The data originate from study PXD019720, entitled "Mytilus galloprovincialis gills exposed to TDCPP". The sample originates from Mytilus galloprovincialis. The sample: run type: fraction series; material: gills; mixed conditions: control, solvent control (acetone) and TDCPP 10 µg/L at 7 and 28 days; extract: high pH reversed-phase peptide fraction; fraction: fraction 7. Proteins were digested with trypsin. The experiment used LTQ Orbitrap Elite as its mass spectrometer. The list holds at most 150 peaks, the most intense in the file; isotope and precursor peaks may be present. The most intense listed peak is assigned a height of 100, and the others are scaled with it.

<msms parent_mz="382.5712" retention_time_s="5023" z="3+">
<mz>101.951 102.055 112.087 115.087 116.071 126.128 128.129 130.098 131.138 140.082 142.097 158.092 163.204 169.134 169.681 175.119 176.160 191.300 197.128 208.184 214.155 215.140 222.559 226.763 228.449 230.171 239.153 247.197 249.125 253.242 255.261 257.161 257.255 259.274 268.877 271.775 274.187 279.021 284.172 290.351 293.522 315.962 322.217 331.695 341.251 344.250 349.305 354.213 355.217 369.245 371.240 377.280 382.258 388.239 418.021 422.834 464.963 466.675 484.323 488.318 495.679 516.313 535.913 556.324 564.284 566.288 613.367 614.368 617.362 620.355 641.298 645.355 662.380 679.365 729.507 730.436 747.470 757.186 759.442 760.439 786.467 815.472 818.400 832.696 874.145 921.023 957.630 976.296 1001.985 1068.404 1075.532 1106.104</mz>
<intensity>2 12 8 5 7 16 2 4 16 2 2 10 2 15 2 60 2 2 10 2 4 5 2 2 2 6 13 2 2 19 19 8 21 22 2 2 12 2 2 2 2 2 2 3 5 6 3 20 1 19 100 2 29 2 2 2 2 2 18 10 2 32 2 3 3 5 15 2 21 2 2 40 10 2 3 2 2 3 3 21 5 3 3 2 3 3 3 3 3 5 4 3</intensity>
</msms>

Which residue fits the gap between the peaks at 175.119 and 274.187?
Gap 99.068: valine (V), residue mass 99.068.

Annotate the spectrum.
m/z 175.119: y1
m/z 274.187: y2
m/z 371.240: y3
m/z 484.323: y4
m/z 613.367: y5
m/z 760.439: y6
m/z 662.380: b3
m/z 331.695: b3++
m/z 388.239: b4++
m/z 158.092: y1-NH3
m/z 257.161: y2-NH3
m/z 354.213: y3-NH3
m/z 516.313: b2-NH3
m/z 645.355: b3-NH3
m/z 169.134: int PV-CO
m/z 197.128: int PV
m/z 102.055: Imm-E
m/z 112.087: Imm-R-NH3
m/z 230.171: intact tag
m/z 126.128: tag reporter
m/z 128.129: tag reporter
m/z 131.138: tag reporter
m/z 355.217: y3-NH3 iso1
m/z 614.368: y5 iso1

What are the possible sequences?
1) [TMT6plex]-RFEIPVR (very strong, 99%)

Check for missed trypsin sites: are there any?
The sequence shows 1: after R1.

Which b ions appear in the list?
b3 and b4.